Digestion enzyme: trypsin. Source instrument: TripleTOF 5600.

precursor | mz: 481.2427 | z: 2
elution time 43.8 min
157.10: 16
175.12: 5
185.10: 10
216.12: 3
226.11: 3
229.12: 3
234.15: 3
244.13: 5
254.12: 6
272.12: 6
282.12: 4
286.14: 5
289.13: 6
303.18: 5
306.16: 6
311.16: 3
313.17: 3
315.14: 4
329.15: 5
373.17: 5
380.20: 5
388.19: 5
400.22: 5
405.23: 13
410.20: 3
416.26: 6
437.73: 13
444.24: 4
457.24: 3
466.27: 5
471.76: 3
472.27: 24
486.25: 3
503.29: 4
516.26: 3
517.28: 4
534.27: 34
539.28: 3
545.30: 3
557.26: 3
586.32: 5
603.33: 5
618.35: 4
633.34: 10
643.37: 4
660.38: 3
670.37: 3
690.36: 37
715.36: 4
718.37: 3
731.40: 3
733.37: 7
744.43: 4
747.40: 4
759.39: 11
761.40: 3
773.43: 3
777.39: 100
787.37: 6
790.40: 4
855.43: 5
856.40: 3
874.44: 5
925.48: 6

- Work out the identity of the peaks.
  777.39,y7
690.36,y6
534.27,y4
157.10,a2
405.23,y3
437.73,y8++
759.39,y7-H2O
633.34,y5
306.16,y2
787.37,b8
289.13,y2-NH3
254.12,b3-H2O
272.12,b3
329.15,b4
244.13,a3
373.17,internal SGVE
175.12,y1
286.14,internal GVE
874.44,y8
557.26,b6
410.20,b5-H2O
516.26,y4-H2O
229.12,internal VE

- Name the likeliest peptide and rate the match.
  SPSGVEVMR
Confidence in the match: almost certain, 99%